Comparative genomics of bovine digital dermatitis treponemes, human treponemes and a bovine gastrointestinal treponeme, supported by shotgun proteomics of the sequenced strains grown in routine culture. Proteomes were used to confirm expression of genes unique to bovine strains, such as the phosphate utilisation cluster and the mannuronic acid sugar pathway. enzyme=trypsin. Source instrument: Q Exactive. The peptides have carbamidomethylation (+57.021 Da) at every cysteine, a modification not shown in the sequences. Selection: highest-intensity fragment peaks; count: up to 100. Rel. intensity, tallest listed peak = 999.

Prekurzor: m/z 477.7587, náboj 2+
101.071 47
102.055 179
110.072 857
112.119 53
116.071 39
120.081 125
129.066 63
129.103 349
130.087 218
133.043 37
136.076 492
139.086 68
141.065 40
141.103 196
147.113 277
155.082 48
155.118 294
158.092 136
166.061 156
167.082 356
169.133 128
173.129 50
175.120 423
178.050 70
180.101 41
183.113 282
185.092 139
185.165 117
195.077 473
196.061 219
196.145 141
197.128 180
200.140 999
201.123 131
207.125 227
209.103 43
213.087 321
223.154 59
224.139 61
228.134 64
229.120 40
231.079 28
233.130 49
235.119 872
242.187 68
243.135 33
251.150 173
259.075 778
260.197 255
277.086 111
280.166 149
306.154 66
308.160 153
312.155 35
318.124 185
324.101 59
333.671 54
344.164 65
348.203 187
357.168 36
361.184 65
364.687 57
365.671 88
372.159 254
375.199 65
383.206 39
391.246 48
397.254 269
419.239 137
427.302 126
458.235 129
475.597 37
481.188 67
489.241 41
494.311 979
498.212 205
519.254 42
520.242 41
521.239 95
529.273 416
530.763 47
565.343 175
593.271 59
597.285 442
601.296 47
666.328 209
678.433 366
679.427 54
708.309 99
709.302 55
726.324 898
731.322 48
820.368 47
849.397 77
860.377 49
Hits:
#1 EM(+15.99)LAPHLK: almost certain, 99%
Modifications: oxidation on M2; Formula: C42H71N11O12S; Calculated mass: 953.5004 Da; Precursor error: +2.5 ppm; Share of listed intensity explained: 33%; Bonds covered: 6 of 7; From protein: proton-translocating NAD(P)(+) transhydrogenase (TPE_1738, S5ZNP3); Residues: 242-249; Neutral mass: 953.503 Da
Ions assigned: a1 at 102.055 | immonium H at 110.072 | y1-18 at 129.103 | y1-17 at 130.087 | y1 at 147.113 | b2-64 at 213.087 | y2-18 at 242.187 | b2-18 at 259.075 | y2 at 260.197 | b2 at 277.086 | internal APH at 306.154 | internal PHL at 348.203 | b3-18 at 372.159 | y3 at 397.254 | internal LAPH at 419.239 | y4 at 494.311 | y5 at 565.343 | y6 at 678.433